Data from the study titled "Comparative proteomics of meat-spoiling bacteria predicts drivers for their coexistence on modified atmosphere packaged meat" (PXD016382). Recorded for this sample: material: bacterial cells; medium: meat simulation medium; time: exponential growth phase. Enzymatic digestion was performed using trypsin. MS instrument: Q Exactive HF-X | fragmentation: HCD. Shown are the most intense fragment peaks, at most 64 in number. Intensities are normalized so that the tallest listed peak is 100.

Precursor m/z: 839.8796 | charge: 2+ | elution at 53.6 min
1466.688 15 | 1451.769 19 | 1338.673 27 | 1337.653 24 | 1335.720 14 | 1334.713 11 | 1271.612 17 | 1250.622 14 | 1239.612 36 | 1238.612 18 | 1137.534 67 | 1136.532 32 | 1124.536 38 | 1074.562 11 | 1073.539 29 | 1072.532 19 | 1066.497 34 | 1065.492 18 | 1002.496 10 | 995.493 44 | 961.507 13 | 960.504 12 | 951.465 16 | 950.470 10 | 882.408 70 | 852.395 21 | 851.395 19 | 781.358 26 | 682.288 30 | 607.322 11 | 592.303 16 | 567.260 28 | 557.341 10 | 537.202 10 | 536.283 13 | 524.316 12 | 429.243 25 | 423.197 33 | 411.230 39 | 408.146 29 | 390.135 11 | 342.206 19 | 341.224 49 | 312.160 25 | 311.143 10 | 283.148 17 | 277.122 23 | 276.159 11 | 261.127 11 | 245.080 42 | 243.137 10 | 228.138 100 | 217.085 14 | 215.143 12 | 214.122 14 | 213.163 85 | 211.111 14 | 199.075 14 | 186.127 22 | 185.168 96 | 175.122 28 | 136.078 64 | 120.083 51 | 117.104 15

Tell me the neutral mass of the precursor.
A neutral mass of 1677.745 Da follows from (m/z − 1.00728) × 2.

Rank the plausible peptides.
EDYFELTVDNYDR
Posterior probability: 0.99

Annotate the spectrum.
175.122 = y1; 567.260 = y4; 682.288 = y5; 781.358 = y6; 882.408 = y7; 995.493 = y8; 1124.536 = y9; 1271.612 = y10; 245.080 = b2; 408.146 = b3; 390.135 = b3-H2O; 537.202 = b4-H2O; 217.085 = a2; 120.083 = immonium F; 136.078 = immonium Y
Likely interfering peptide: LVESIADVDEAIM(ox)EK, charge 2, m/z 839.42; its peaks: 213.163 = b2; 276.159 = y2; 342.206 = b3; 423.197 = y3; 429.243 = b4; 536.283 = y4; 607.322 = y5; 851.395 = y7; 950.470 = y8; 1065.492 = y9; 1136.532 = y10